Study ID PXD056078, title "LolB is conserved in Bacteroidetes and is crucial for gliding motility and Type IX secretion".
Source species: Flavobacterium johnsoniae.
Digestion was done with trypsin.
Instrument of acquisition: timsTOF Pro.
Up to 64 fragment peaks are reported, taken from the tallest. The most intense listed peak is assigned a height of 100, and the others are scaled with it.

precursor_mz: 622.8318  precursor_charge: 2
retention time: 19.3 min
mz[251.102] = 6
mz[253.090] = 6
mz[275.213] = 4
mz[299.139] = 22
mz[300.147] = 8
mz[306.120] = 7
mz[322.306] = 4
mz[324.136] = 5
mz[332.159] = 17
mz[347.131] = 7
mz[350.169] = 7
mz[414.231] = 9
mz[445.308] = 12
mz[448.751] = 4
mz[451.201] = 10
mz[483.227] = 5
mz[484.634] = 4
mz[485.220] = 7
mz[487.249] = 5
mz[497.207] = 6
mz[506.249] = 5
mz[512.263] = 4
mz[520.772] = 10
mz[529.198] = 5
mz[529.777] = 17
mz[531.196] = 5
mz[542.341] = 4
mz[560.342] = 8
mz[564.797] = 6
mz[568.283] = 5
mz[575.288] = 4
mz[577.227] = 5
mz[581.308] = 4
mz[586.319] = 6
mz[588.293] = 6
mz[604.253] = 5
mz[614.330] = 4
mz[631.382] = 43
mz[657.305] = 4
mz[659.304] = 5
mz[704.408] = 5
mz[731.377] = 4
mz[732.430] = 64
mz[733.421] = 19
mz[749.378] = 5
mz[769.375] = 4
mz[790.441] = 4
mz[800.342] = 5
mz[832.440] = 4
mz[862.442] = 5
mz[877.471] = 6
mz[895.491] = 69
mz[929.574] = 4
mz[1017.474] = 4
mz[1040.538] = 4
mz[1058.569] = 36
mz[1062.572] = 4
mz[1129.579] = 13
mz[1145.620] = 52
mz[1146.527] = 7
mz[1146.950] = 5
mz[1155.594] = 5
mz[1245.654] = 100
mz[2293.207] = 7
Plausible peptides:
* VSYYTADGLKK [very strong]
PTMs: none | Formula: C57H89N13O18 | Share of listed intensity explained: 42% | Bonds covered: 7 of 10 | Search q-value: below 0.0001 | Source protein: Transcription elongation factor GreA (greA, A5FJJ8) | Taxon: Flavobacterium johnsoniae | Residues whose order the peaks leave open: V1-S2, G8-L9
Peak labels: 895.491 [y8], 732.430 [y7], 631.382 [y6], 1058.569 [y9], 529.777 [y9 2+], 332.159 [b3-H2O], 445.308 [y4], 520.772 [y9-H2O 2+], 560.342 [y5], 350.169 [b3], 877.471 [y8-H2O], 251.102 [int. SY], 800.342 [b7], 1040.538 [y9-H2O], 275.213 [y2]